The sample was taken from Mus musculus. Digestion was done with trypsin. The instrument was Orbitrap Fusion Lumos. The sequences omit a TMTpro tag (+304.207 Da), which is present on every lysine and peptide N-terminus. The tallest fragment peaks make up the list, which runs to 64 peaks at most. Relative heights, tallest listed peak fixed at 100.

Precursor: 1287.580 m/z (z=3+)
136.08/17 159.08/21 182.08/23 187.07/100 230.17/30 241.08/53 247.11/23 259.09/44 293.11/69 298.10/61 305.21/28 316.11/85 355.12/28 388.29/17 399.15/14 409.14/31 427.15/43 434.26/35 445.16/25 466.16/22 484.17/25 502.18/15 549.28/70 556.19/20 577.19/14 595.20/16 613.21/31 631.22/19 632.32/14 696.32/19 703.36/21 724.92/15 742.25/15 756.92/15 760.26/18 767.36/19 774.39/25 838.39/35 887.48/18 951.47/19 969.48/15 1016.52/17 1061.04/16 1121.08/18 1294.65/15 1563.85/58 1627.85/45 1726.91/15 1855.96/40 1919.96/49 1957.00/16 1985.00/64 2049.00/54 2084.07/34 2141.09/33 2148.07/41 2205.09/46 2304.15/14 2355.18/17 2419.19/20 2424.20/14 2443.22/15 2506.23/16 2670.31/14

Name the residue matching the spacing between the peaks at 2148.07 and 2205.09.
Here the gap is 57.02, a match for glycine (G) with its residue mass of 57.02.

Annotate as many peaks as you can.
mz,ion
182.08,y1 +Y
434.26,b1 +E
549.28,b2 +D
696.32,b3 +M(ox)
767.36,b4 +A
838.39,b5 +A
951.47,b6 +L
756.92,b8++ +EK
1627.85,b9 +D
1919.96,b11 +YE
2049.00,b12 +E
2148.07,b13 +V
2205.09,b14 +G
2304.15,b15 +V
2419.19,b16 +D
2506.23,b17 +S
293.11,y2-H2O
632.32,b3-CH4SO
703.36,b4-CH4SO
774.39,b5-CH4SO
887.48,b6-CH4SO
1016.52,b7-CH4SO
1563.85,b9-CH4SO
1726.91,b10-CH4SO
1855.96,b11-CH4SO
1985.00,b12-CH4SO
2084.07,b13-CH4SO
2141.09,b14-CH4SO
2355.18,b16-CH4SO
2670.31,b19-CH4SO
298.10,internal EGE-H2O
316.11,internal EGE
445.16,internal EGEE
136.08,immonium Y
305.21,intact tag

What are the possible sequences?
EDM(ox)AALEKDYEEVGVDSVEGEGEEEGEEY (prob. 99%)

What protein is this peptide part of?
Tubulin alpha-1A chain (Tuba1a, P68369), residues 423 to 451 (not unique: other genes encoding it, 1).

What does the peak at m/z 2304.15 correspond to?
m/z 2304.15 is due to b15, that is, the first 15 residues (EDMAALEKDYEEVGV), charge 1+.